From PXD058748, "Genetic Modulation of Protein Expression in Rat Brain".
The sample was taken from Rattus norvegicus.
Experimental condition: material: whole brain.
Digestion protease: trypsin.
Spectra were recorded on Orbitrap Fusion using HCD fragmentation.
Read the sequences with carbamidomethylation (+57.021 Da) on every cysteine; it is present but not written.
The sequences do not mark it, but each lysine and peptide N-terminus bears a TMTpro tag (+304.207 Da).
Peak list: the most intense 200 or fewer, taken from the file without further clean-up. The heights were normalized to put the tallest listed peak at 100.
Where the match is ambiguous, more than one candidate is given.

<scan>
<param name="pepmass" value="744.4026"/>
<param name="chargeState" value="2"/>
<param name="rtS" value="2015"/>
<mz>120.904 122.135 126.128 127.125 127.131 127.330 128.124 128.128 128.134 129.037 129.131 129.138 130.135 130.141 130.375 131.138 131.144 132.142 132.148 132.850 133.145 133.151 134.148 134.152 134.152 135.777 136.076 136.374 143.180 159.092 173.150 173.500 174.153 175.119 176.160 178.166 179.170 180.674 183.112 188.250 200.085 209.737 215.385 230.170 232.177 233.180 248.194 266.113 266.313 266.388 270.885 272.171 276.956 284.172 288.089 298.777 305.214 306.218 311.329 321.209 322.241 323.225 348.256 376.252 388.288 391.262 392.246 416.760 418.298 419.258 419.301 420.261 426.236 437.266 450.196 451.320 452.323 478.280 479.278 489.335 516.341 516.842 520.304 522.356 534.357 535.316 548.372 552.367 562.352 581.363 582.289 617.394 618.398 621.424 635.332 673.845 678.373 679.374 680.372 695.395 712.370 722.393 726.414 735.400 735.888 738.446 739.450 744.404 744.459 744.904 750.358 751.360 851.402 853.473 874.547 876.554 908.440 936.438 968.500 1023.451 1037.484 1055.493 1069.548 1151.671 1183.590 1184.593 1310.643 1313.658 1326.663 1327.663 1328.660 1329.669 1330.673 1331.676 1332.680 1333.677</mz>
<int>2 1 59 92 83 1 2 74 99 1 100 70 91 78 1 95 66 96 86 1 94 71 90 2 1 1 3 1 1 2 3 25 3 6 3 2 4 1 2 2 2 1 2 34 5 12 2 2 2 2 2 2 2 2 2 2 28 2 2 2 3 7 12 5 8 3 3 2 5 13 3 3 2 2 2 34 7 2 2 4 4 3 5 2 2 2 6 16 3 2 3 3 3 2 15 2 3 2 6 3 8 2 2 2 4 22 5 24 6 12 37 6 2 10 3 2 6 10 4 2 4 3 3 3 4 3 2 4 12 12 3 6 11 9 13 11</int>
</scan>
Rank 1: NTDDWTK
Posterior probability: 0.99
Other candidates: none
Intensity explained: 81%
Backbone bonds with an ion: 6 of 6
Species: Rattus norvegicus
Precursor neutral mass: 1486.791 Da
Annotation:
126.128  reporter
127.125  reporter
127.131  reporter
128.124  reporter
128.128  reporter
128.134  reporter
129.131  reporter
129.138  reporter
130.135  reporter
130.141  reporter
131.138  reporter
131.144  reporter
132.142  reporter
132.148  reporter
133.145  reporter
133.151  reporter
134.148  reporter
134.152  reporter
134.152  reporter
159.092  immonium W
305.214  tag ion
306.218  tag ion iso1
391.262  a(1)
419.258  b(1)
420.261  b(1) iso1
451.320  y(1)
452.323  y(1) iso1
520.304  b(2)
534.357  y(2)-H2O
552.367  y(2)
635.332  b(3)
735.400  precursor-H2O++
735.888  precursor-NH3++
738.446  y(3)
739.450  y(3) iso1
744.404  precursor++
744.904  precursor++ iso1
750.358  b(4)
751.360  b(4) iso1
853.473  y(4)
908.440  a(5)
936.438  b(5)
968.500  y(5)
1037.484  b(6)
1069.548  y(6)